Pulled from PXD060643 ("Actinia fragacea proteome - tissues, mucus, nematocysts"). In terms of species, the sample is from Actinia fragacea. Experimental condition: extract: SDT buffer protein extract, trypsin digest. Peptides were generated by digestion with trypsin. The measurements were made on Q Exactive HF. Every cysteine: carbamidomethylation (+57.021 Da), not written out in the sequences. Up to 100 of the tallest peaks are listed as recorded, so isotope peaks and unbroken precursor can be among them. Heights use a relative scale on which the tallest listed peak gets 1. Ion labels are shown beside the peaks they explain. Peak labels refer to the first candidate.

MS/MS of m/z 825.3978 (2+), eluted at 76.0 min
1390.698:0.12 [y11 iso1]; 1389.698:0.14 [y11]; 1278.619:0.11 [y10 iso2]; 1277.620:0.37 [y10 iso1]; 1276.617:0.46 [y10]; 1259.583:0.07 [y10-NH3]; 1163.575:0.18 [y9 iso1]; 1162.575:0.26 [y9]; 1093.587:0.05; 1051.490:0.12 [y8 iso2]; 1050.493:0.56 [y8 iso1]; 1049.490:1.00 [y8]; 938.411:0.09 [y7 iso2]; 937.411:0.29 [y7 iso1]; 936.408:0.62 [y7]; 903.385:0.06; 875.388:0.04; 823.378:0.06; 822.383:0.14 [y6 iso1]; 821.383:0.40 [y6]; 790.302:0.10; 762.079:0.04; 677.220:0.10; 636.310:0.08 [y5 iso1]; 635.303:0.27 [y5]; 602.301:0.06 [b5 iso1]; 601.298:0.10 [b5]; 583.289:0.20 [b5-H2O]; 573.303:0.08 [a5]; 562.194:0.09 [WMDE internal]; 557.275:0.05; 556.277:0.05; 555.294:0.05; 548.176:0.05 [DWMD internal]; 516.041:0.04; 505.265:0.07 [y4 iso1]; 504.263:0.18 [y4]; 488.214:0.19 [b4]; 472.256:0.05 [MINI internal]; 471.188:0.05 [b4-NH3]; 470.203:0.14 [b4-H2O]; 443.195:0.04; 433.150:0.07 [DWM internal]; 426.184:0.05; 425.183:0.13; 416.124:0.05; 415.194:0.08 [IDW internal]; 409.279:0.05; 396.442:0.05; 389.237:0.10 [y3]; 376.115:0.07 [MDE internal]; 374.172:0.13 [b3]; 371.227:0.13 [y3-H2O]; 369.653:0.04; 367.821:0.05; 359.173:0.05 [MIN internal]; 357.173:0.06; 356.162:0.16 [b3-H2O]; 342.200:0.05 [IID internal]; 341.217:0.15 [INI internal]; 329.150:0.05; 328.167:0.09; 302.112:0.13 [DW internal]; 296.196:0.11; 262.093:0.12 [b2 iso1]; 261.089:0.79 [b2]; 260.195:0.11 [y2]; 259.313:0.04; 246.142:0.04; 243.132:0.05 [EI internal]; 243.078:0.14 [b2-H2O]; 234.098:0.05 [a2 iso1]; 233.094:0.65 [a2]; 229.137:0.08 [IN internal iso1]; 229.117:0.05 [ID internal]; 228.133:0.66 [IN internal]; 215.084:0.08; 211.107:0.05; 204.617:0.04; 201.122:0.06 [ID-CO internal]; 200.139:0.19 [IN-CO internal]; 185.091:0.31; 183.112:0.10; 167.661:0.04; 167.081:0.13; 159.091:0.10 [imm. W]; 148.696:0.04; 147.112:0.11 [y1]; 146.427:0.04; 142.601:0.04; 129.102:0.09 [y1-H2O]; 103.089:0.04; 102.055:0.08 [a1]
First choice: EMINIIDWMDEIK
Estimated confidence: 0.99
PTMs: none
Formula: C73H116N16O23S2
Theoretical neutral mass: 1648.7841 Da
Bonds covered: 11 of 12
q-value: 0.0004
Source protein: Spectrin beta chain (LOC116290061, A0A6P8HCV3)
Observed mass: 1648.781 Da
Termini: one end was not made by the enzyme
Stretches of unproven order: E1-M2